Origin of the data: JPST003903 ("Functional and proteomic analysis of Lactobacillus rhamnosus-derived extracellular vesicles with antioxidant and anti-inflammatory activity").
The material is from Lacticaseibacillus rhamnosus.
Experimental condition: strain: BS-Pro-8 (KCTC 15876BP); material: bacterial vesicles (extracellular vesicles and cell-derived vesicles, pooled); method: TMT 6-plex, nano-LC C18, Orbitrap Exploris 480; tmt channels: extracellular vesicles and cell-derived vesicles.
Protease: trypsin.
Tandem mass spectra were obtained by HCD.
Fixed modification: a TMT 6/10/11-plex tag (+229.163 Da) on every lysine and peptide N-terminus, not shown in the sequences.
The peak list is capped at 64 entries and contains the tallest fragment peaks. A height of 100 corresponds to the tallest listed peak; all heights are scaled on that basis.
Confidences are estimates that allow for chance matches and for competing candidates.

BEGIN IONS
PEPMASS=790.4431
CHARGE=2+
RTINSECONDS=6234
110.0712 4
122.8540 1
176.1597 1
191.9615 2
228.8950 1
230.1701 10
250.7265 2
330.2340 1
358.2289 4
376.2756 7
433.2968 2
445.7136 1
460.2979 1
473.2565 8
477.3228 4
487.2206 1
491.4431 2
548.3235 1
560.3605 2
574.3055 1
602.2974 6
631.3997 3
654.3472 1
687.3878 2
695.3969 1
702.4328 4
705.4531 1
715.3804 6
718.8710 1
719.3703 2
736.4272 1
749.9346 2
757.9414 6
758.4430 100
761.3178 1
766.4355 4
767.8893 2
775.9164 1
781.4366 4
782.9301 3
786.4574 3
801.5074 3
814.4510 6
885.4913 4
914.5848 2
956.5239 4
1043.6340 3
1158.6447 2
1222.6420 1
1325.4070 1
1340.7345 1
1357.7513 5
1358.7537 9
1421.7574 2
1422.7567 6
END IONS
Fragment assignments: 230.1701 -> tag ion | 330.2340 -> a1 | 358.2289 -> b1 | 376.2756 -> y1 | 460.2979 -> y2-NH3 | 473.2565 -> b2 | 477.3228 -> y2 | 560.3605 -> y3-CH4SO | 574.3055 -> a3 | 602.2974 -> b3 | 631.3997 -> y4-CH4SO | 687.3878 -> a4 | 695.3969 -> y4 | 702.4328 -> y5-CH4SO | 715.3804 -> b4 | 758.4430 -> parent-CH4SO^2 | 766.4355 -> y5 | 781.4366 -> parent-H2O^2 | 786.4574 -> a5 | 801.5074 -> y6-CH4SO | 814.4510 -> b5 | 885.4913 -> b6 | 914.5848 -> y7-CH4SO | 956.5239 -> b7 | 1043.6340 -> y8-CH4SO
Likeliest peptide: QDELVAAM[Oxidation]TK
Probability correct: 0.99
Mods: oxidation on M8 | Calculated monoisotopic mass: 1578.8693 Da | Precursor mass error: +1.5 ppm | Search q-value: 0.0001 | Measured neutral mass: 1578.872 Da | Residues the ladder does not order: none